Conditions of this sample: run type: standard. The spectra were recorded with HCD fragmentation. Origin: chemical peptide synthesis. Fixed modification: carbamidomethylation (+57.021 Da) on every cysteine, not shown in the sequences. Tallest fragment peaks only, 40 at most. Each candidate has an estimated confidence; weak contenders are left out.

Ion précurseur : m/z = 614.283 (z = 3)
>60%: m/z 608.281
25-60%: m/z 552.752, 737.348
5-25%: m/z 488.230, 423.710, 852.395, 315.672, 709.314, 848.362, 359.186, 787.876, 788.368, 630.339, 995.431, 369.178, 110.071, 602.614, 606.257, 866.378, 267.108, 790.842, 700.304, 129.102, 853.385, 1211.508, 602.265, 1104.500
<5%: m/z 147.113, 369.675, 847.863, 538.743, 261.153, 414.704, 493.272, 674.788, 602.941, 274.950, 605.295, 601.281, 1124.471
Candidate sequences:
1. HEIIHSEEEPSEYNK (confident, 99%)
Calculated monoisotopic mass: 1839.8275 Da
Matched intensity: 90%
Backbone bonds with an ion: 12 of 14
Measured neutral mass: 1839.827 Da
Fragment annotation: 110.07 is immonium H, 129.10 is y1-H2O, 147.11 is y1, 261.15 is y2, 267.11 is b2, 315.67 is b5++, 359.19 is b6++, 369.18 is y6++, 414.70 is b7-H2O++, 423.71 is b7++, 488.23 is b8++, 493.27 is b4, 552.75 is b9++, 601.28 is b10++, 606.26 is y10++, 608.28 is precursor-H2O+++, 630.34 is b5, 674.79 is y11++, 700.30 is b12-H2O++, 709.31 is b12++, 737.35 is y6, 787.88 is y13++, 790.84 is b13++, 847.86 is b14++, 848.36 is y7-H2O, 852.40 is y14++, 866.38 is y7, 995.43 is y8, 1104.50 is b9, 1124.47 is y9, 1211.51 is y10